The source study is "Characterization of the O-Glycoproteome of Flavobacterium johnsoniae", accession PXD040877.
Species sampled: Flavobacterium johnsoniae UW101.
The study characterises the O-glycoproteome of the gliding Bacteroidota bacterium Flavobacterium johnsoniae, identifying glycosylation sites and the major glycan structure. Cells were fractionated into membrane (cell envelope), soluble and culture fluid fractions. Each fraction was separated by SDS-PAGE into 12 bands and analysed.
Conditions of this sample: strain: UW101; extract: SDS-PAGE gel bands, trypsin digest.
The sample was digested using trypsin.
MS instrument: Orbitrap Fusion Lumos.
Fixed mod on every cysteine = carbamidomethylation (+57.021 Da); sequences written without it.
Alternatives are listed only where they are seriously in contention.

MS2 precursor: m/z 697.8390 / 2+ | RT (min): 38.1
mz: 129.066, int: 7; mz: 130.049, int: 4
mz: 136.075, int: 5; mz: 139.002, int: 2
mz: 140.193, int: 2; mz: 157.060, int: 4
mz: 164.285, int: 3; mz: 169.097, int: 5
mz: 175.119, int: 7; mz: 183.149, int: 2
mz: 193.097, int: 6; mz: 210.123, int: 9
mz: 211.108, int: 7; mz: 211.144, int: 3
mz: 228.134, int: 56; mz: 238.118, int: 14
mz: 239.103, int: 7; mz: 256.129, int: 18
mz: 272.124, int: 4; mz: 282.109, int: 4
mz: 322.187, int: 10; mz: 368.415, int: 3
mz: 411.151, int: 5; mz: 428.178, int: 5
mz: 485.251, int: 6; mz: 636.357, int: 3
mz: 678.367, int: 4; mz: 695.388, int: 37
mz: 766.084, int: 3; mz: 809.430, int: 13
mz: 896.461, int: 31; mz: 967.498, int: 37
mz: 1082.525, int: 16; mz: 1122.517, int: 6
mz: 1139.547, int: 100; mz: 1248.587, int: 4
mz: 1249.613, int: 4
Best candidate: (+42.01)-NVGDASNPLYFR
Confidence: tentative
Fragment annotation: 175.119 -> y1 | 322.187 -> y2 | 485.251 -> y3 | 695.388 -> y5 | 809.430 -> y6 | 896.461 -> y7 | 967.498 -> y8 | 1082.525 -> y9 | 1139.547 -> y10 | 157.060 -> b1 | 256.129 -> b2 | 428.178 -> b4 | 678.367 -> y5-NH3 | 1122.517 -> y10-NH3 | 238.118 -> b2-H2O | 239.103 -> b2-NH3 | 411.151 -> b4-NH3 | 129.066 -> a1 | 228.134 -> a2 | 183.149 -> int. PL-CO | 211.144 -> int. PL | 272.124 -> int. VGD | 136.075 -> imm. Y